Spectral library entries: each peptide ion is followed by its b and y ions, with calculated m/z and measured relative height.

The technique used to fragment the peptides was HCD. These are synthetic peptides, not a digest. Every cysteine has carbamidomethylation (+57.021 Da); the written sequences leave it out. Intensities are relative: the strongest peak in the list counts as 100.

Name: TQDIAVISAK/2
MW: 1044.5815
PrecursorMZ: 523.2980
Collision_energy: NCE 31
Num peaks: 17
147.113 33 y1
218.150 15 y2
230.114 74 b2
305.182 50 y3
345.140 39 b3
351.231 2 y7++
418.266 41 y4
458.225 5 b4
472.774 1 y9++
517.334 26 y5
529.262 2 b5
588.372 57 y6
628.330 2 b6
701.456 23 y7
816.483 100 y8
828.446 2 b8
944.541 3 y9

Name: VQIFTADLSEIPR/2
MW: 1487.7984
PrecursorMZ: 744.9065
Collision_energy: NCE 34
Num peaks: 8
175.119 45 y1
228.134 4 b2
272.172 68 y2
341.218 3 b3
385.256 12 y3
660.372 100 b6
714.414 9 y6
829.441 10 y7

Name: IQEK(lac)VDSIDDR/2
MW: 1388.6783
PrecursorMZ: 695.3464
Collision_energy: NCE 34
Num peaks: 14
175.119 54 y1
242.150 39 b2
290.146 54 y2
371.193 14 b3
405.173 13 y3
510.254 3 y8++
518.257 7 y4
571.309 6 b4
605.289 52 y5
720.316 69 y6
819.384 65 y7
1019.500 46 y8
1148.543 100 y9
1276.602 5 y10

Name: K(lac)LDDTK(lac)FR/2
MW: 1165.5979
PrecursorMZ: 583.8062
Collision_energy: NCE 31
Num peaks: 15
175.119 14 y1
314.207 13 b2
322.187 6 y2
423.216 1 b6++
429.234 8 b3
496.750 1 b7++
522.303 4 y3
544.261 2 b4
623.351 19 y4
645.309 1 b5
738.378 15 y5
845.425 1 b6
853.405 100 y6
966.489 30 y7
992.494 1 b7

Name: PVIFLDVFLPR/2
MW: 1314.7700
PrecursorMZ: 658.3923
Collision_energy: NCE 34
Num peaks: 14
175.119 8 y1
197.128 100 b2
272.172 16 y2
310.213 27 b3
385.256 5 y3
457.281 10 b4
532.324 13 y4
631.393 50 y5
685.392 2 b6
746.420 41 y6
859.504 41 y7
1006.572 93 y8
1119.656 92 y9
1218.724 16 y10

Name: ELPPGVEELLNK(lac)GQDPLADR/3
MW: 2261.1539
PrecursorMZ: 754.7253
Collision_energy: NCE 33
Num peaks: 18
175.119 37 y1
181.095 5 y3++
243.134 13 b2
286.164 5 y5++
290.146 6 y2
361.183 11 y3
474.267 6 y4
571.320 100 y5
686.347 25 y6
722.372 18 b7
814.405 13 y7
851.415 7 b8
871.427 67 y8
964.499 5 b9
1010.521 9 y18++
1071.543 8 y9
1185.586 16 y10
1298.670 4 y11

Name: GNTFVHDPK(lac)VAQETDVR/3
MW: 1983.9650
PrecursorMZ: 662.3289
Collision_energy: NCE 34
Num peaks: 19
172.072 14 b2
175.119 96 y1
273.119 11 b3
274.187 100 y2
389.214 5 y3
490.262 17 y4
534.759 9 b9++
619.305 60 y5
656.315 8 b6
747.363 52 y6
748.362 14 b13++
771.342 30 b7
818.400 95 y7
868.395 11 b8
917.469 44 y8
1068.511 29 b9
1167.579 10 b10
1214.638 26 y10
1329.664 10 y11